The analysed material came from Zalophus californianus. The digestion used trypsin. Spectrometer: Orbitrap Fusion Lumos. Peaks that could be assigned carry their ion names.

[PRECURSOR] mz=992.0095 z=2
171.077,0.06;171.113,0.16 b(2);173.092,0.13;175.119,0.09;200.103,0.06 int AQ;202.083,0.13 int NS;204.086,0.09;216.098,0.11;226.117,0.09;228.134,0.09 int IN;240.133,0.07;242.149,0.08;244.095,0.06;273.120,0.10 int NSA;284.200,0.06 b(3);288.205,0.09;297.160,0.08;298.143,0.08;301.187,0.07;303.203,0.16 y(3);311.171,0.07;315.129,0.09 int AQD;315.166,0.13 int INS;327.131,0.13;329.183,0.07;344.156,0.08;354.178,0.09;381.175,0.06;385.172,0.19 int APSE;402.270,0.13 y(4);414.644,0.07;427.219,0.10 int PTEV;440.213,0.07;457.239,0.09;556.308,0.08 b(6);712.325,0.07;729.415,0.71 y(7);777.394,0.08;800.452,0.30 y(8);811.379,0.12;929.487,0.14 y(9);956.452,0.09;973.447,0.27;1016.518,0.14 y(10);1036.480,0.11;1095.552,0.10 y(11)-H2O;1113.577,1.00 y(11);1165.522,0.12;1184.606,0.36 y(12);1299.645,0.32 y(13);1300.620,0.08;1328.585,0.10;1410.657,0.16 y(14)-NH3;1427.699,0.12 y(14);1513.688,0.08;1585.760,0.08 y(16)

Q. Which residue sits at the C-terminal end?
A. Lysine (K).

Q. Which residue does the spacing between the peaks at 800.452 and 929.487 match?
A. For a gap of 129.035, the match is glutamate (E), with residue mass 129.043.

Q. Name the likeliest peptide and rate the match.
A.
  AVINSAQDAPSEAPTEVGVK, probability 99%